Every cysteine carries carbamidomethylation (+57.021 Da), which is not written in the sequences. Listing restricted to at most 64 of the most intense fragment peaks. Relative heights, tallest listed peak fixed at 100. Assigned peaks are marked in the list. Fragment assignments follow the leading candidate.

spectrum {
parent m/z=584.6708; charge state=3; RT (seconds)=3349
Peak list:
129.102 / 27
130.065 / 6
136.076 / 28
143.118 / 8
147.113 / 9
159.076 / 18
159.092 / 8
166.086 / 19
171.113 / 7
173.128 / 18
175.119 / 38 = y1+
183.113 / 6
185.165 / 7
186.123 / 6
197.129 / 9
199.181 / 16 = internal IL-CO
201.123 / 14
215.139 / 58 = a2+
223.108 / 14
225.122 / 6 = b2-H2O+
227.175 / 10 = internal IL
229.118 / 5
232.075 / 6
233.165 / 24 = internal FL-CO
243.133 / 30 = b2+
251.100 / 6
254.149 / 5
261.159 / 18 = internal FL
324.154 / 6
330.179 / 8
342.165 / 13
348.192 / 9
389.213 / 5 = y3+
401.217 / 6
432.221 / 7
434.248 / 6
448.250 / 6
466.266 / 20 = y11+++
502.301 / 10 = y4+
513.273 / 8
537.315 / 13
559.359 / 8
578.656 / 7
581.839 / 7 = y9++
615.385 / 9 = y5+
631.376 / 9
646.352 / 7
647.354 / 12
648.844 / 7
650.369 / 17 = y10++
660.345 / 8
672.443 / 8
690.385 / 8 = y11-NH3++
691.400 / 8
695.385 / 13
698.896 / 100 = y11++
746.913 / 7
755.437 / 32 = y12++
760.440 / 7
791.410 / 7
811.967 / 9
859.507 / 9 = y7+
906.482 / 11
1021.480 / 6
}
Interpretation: EILPHRFPFLLVDR 99%
Molecular formula: C84H130N22O19
Precursor mass error: +1.3 ppm
Share of listed intensity explained: 49%
Observed mass: 1750.991 Da

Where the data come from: Recorded for this sample: organism: Frankia alni; strain: ACN14a. Cleavage enzyme: trypsin. The instrument was Q Exactive HF.